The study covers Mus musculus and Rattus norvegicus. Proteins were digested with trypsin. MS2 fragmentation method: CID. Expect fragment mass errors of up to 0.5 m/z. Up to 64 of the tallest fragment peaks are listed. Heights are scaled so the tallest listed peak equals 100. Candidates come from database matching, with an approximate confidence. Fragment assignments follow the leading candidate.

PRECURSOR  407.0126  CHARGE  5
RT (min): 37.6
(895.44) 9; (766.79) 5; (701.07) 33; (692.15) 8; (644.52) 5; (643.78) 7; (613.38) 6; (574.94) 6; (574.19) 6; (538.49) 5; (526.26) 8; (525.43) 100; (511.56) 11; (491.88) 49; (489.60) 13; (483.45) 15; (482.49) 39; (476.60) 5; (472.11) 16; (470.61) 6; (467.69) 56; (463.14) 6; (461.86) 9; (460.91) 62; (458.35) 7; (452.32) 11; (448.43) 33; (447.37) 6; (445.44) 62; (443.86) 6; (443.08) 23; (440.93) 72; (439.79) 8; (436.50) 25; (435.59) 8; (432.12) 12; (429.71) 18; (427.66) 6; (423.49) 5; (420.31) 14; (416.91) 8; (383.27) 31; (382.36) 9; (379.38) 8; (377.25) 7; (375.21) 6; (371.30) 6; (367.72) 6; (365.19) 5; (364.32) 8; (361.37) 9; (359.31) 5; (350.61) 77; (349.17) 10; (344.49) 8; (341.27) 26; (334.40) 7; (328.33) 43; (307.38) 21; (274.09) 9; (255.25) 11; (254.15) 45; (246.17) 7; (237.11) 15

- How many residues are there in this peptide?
  17 residues in total.

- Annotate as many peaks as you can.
  237.11 = b2-NH3, 246.17 = y2, 254.15 = b2, 274.09 = b4++, 307.38 = y5++, 328.33 = y9+++, 350.61 = b8+++, 383.27 = y3, 443.08 = y8++, 460.91 = b7++, 482.49 = y4, 483.45 = y4 isotope, 491.88 = y9++, 525.43 = b8++, 613.38 = y5, 701.07 = b12-H2O++

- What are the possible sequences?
  RPHRPFEEPTGNMVHVK
Confidence: 99%

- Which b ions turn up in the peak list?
  b2, b4, b7 and b8.

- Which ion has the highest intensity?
  m/z 525.43 corresponds to b8++, i.e. the first 8 residues (RPHRPFEE), charge 2+.